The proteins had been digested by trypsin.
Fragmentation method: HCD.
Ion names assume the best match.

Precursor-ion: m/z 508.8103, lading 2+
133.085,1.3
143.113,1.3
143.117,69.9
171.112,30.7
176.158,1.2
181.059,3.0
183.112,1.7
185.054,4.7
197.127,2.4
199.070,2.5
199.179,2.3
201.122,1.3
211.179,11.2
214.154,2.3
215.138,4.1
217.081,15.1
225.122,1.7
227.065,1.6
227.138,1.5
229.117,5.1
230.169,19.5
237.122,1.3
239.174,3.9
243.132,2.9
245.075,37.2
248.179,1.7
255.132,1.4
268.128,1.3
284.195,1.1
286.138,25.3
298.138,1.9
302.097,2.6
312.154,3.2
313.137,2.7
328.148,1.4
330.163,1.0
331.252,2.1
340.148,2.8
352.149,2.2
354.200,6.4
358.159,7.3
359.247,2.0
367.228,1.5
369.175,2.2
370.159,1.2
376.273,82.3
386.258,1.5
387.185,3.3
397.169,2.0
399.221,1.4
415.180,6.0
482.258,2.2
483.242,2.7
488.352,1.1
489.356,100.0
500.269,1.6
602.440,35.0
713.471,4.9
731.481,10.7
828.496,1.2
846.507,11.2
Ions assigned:
m/z 201.122: int. VE-CO
m/z 215.138: int. EL-CO
m/z 225.122: int. EL-H2O
m/z 229.117: int. VE
m/z 230.169: cleaved tag
m/z 243.132: int. EL
m/z 268.128: b(3)-H2O+
m/z 286.138: b(3)+
m/z 359.247: y(1)-NH3+
m/z 376.273: y(1)+
m/z 387.185: a(4)+
m/z 397.169: b(4)-H2O+
m/z 399.221: int. GVEL
m/z 415.180: b(4)+
m/z 489.356: y(2)+
m/z 602.440: y(3)+
m/z 713.471: y(4)-H2O+
m/z 731.481: y(4)+
Best match: (ac)-SGVELLK(tmt), tentative, 50% or (ac)-SGVEILK(tmt), tentative, 50%
The sequence fits with Ile and with Leu.